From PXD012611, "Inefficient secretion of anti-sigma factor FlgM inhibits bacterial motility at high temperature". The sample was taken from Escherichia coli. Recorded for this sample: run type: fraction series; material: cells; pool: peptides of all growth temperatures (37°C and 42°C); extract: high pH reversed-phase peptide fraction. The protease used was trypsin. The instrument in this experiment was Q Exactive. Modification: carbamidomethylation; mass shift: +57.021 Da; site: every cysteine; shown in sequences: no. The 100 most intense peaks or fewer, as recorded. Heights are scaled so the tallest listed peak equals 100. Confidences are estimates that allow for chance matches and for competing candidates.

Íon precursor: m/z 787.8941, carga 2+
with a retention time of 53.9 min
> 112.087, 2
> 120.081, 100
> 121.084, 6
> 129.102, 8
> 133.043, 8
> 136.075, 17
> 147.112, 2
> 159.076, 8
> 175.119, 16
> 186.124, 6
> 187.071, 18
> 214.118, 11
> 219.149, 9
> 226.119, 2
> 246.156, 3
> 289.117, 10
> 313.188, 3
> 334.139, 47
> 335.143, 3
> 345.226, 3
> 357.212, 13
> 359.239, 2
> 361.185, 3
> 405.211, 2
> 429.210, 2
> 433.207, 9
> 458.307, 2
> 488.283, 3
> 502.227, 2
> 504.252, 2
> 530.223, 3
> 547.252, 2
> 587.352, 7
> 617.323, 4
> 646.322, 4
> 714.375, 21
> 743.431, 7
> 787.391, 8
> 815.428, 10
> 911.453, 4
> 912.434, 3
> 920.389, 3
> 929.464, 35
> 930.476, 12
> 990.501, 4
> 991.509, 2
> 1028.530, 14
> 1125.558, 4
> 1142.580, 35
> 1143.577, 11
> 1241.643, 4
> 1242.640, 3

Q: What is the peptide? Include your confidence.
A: DAFVNVNTPEELAR
ID confidence: firm

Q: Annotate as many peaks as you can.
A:
120.081 → Imm-F
334.139 → b3
929.464 → y8
1142.580 → y10
714.375 → y6
187.071 → b2
175.119 → y1
1028.530 → y9
930.476 → y8 13C
1143.577 → y10 13C
214.118 → int. VN
815.428 → y7
433.207 → b4
159.076 → a2
121.084 → Imm-F 13C
186.124 → int. VN-CO
1125.558 → y10-NH3
911.453 → y8-H2O
646.322 → b6
617.323 → y5
1241.643 → y11
530.223 → b5-NH3
361.185 → int. FVN
335.143 → b3 13C
313.188 → int. VNV
912.434 → y8-NH3
488.283 → y4
246.156 → y2
1242.640 → y11 13C
547.252 → b5
405.211 → a4
359.239 → y3
429.210 → int. NVNT
112.087 → Imm-R-NH3
Probable second peptide in the scan: KVEDEDFGYCESCGVEIGIR (3+, m/z 788.01): y3 345.226, b3 357.212, y4 458.307, y5 587.352, y9 990.501